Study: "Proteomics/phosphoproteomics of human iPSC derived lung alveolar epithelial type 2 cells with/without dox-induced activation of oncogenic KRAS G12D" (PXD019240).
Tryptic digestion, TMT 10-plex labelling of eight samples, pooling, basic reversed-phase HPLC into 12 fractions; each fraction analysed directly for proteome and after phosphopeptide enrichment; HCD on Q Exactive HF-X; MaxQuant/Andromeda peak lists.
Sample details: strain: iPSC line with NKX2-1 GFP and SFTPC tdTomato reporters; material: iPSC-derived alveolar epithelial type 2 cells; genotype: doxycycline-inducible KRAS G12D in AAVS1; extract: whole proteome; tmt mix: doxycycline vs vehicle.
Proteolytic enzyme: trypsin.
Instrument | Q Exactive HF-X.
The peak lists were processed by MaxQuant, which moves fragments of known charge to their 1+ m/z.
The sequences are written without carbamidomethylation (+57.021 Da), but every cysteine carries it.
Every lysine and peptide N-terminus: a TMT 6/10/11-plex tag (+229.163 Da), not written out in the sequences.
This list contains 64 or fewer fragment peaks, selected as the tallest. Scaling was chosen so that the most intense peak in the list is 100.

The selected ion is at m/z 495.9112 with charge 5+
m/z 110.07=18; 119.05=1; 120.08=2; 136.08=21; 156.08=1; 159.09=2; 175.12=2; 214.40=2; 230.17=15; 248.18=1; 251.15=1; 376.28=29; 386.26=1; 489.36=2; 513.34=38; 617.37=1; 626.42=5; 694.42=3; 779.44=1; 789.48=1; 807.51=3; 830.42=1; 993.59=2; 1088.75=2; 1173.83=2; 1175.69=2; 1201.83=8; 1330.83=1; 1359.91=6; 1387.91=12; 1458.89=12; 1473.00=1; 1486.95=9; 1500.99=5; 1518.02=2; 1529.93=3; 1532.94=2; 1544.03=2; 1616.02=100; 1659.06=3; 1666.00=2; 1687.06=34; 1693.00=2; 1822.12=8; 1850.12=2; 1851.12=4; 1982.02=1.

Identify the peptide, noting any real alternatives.
  KSGKLWLDAYLHK, high, 99%

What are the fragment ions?
imm H 110.07, imm Y 136.08, imm W 159.09, whole tag 230.17, int. LH 251.15, y1 376.28, y2 513.34, b10^3 617.37, y3 626.42, y4 789.48, b4 1088.75, a5 1173.83, b5 1201.83, a6 1359.91, b6 1387.91, a7 1473.00, b7 1500.99, b8 1616.02, a9 1659.06, b9 1687.06, a10 1822.12, b10 1850.12

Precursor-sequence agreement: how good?
Computed m/z 495.9110, giving +0.5 ppm error.

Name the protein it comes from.
Acyl-CoA 6-desaturase (FADS2, O95864), residues 432 to 444.

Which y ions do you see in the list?
y1, y2, y3 and y4.

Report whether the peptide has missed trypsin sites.
Uncut after K1 and K4; total 2.